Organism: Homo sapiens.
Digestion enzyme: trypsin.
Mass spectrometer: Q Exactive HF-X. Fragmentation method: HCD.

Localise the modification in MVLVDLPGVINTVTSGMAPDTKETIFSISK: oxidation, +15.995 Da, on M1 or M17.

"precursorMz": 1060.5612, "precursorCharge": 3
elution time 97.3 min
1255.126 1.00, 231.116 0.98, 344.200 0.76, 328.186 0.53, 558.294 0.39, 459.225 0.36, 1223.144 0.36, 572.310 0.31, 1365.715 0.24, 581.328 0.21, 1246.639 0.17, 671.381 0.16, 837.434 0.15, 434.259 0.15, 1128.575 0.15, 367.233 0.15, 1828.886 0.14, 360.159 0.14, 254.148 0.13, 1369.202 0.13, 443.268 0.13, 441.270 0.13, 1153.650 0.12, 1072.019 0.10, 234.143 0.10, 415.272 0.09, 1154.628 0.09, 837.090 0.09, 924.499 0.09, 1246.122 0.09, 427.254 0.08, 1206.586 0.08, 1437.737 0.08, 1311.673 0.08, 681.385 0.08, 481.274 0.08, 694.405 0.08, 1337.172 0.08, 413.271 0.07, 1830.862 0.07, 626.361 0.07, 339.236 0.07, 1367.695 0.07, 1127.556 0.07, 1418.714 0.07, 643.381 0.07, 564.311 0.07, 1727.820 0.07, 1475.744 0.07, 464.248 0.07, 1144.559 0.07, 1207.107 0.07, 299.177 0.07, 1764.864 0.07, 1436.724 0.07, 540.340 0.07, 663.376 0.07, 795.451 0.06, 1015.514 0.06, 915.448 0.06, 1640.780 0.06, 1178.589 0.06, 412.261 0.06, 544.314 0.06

What is seen for b2 at 231.116, b3 at 344.200 and y24(2+) at 1255.126 fits M17 and does not fit M1. Modification site M17, peptide MVLVDLPGVINTVTSGM[+15.9949]APDTKETIFSISK.

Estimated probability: 99%
Annotation: {"b2": 231.12, "y2": 234.14, "PGV internal": 254.15, "LVD internal": 328.19, "b3": 344.20, "LPGV internal": 367.23, "a4": 415.27, "VLVD internal": 427.25, "y4": 434.26, "LVDL internal": 441.27, "b4": 443.27, "PGVIN internal": 481.27, "b5": 558.29, "y5-NH3": 564.31, "y5": 581.33, "a6": 643.38, "b6": 671.38, "y6": 694.41, "y7": 795.45, "y8": 924.50, "y20(2+)": 1072.02, "b22(2+)": 1128.58, "y10": 1153.65, "y24-CH4SO(2+)": 1223.14, "y24-H2O(2+)": 1246.12, "y24-NH3(2+)": 1246.64, "y24(2+)": 1255.13, "y25(2+)": 1311.67, "y12": 1365.72, "y26(2+)": 1369.20, "y27(2+)": 1418.71, "y15": 1640.78, "y16": 1727.82, "y17": 1828.89}